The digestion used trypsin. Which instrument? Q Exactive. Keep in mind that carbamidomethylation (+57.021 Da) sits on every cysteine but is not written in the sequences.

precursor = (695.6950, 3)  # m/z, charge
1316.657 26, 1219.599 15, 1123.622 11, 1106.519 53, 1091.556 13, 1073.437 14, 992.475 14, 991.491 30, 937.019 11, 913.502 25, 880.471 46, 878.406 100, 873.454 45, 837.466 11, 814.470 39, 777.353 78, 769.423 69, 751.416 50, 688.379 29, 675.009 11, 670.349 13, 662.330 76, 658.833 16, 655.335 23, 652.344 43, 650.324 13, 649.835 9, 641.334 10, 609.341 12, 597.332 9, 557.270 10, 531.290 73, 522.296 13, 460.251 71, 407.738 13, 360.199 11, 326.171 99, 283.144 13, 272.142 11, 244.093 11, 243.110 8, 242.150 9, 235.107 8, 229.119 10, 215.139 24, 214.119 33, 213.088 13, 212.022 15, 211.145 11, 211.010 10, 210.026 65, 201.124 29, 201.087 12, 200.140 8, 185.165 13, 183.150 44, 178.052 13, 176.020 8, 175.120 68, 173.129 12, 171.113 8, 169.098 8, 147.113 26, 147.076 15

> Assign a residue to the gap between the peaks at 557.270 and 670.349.
The residue mass of leucine or isoleucine (L/I) is 113.084, which matches the gap of 113.079.

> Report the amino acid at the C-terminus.
Arginine (R).

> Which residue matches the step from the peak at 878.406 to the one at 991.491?
They sit 113.085 apart, and that matches leucine or isoleucine (L/I) (residue mass 113.084).

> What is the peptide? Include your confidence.
- AAGGQATLVPLDLTDMAGIDR - 99%

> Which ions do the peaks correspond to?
{"171.113": "internal GI", "175.120": "y1", "183.150": "internal PL-CO", "201.124": "internal LD-CO", "211.145": "internal PL", "215.139": "internal TL", "229.119": "internal LD", "242.150": "internal AGI", "243.110": "internal GGQ", "326.171": "internal PLD", "460.251": "y4", "531.290": "y5", "557.270": "b7", "650.324": "y12-NH3++", "652.344": "b8-H2O", "655.335": "internal PLDLTD", "658.833": "y12++", "662.330": "y6", "670.349": "b8", "751.416": "b9-H2O", "769.423": "b9", "777.353": "y7", "878.406": "y8", "991.491": "y9", "1106.519": "y10", "1219.599": "y11", "1316.657": "y12"}

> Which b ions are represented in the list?
b7, b8 and b9.

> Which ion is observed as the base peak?
The peak at m/z 878.406 comes from y8, that is, the last 8 residues (TDMAGIDR), charge 1+.